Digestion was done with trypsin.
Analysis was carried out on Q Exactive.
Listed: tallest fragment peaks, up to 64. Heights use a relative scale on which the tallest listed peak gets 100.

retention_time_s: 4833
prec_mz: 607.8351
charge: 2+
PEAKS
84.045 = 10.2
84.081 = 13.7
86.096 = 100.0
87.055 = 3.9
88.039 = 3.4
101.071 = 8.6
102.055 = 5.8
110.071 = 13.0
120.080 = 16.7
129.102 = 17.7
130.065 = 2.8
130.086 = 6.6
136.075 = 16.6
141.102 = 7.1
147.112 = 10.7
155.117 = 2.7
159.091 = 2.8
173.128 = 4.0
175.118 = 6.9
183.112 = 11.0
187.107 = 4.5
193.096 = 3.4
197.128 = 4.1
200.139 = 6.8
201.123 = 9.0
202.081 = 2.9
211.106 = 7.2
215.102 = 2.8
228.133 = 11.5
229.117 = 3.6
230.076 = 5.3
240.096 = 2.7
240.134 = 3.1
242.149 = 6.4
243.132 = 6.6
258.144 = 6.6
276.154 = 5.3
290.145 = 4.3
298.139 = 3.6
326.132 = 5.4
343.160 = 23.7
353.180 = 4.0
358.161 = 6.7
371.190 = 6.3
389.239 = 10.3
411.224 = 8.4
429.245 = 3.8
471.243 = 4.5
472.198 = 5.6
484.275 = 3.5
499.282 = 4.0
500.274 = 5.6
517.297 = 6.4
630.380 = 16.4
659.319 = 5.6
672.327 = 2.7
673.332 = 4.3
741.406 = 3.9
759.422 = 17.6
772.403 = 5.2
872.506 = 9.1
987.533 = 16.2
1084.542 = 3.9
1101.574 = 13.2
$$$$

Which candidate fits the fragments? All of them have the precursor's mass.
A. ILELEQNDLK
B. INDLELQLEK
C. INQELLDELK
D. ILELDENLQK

The peptide is INDLELQLEK (B).

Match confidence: 99%
Fragment matches: 84.045 is imm(E-H2O) | 84.081 is imm(K-NH3) | 86.096 is imm(L/I) | 87.055 is imm(N) | 88.039 is imm(D) | 101.071 is imm(Q) | 102.055 is imm(E) | 129.102 is y1-H2O | 130.086 is y1-NH3 | 147.112 is y1 | 200.139 is a2 | 201.123 is DL-CO internal | 202.081 is ND-CO internal | 211.106 is b2-NH3 | 228.133 is b2 | 229.117 is DL internal | 230.076 is ND internal | 242.149 is LQ internal | 243.132 is LE internal | 258.144 is y2-H2O | 276.154 is y2 | 326.132 is b3-NH3 | 343.160 is b3 | 353.180 is ELQ-H2O internal | 358.161 is DLE internal | 371.190 is ELQ internal | 389.239 is y3 | 471.243 is DLEL internal | 484.275 is LELQ internal | 499.282 is y4-H2O | 500.274 is y4-NH3 | 517.297 is y4 | 630.380 is y5 | 741.406 is y6-H2O | 759.422 is y6 | 872.506 is y7 | 987.533 is y8 | 1084.542 is y9-NH3 | 1101.574 is y9